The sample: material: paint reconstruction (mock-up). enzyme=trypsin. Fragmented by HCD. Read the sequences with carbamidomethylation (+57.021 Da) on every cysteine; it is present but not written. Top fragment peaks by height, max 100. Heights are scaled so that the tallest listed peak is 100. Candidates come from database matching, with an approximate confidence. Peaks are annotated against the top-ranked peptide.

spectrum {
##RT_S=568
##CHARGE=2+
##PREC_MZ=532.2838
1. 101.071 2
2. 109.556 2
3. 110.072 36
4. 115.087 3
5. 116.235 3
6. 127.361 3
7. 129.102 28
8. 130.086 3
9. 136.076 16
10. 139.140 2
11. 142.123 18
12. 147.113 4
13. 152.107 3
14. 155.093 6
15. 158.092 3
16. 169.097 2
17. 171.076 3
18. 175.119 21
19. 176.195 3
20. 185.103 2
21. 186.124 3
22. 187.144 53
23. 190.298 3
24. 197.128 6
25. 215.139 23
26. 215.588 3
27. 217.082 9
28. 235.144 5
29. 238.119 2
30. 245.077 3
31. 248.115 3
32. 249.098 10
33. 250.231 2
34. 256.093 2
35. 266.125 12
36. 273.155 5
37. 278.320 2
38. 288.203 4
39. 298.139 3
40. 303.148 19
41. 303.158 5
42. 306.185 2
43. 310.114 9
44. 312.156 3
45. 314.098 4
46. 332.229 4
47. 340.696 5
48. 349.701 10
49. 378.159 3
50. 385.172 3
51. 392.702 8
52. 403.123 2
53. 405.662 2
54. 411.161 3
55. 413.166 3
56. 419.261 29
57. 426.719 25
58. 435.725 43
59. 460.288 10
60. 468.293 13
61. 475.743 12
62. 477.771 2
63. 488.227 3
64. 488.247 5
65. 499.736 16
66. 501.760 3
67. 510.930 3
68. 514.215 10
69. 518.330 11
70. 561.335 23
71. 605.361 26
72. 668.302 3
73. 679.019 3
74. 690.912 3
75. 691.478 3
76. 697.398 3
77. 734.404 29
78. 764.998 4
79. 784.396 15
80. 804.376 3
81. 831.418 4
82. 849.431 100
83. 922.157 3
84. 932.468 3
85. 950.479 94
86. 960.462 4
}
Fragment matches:
849.431: y8
950.479: y9
187.144: a2
419.261: y4
734.404: y7
129.102: y1-H2O
605.361: y6
215.139: b2
475.743: y9^2+
518.330: y5
217.082: internal TD
197.128: b2-H2O
273.155: internal SGK
147.113: y1
831.418: y8-H2O
332.229: y3
245.077: internal DE
932.468: y9-H2O
186.124: internal GK
130.086: y1-NH3
312.156: b3-H2O
Peptide call: ITDESVSGKK
P(correct): 0.99
Mods: none
Theoretical neutral mass: 1062.5557 Da
Precursor error: -2.5 ppm
Bonds covered: 8 of 9
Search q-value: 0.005
Source protein: Apolipoprotein B (APOB, A0A8V0XV56)
Protein positions: 1071-1080
Taxon: Gallus gallus